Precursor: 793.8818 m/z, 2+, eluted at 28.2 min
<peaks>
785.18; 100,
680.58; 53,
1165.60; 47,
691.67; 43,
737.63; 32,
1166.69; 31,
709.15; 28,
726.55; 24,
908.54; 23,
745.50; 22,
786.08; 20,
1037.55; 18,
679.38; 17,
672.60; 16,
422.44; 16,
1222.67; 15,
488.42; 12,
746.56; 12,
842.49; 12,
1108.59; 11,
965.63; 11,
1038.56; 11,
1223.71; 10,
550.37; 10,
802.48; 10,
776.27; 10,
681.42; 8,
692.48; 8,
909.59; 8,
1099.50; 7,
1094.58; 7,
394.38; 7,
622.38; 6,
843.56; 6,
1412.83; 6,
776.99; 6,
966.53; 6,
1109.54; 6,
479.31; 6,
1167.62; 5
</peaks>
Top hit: none found
Neutral mass: 1585.749 Da

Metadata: Biological source: Mus musculus. Sample conditions: strain: BALB/c; material: cochlea. Protease: trypsin. MS2 spectra: CID, acquired on LTQ Orbitrap Velos. Low-resolution MS/MS; allow 0.5 m/z on fragment masses.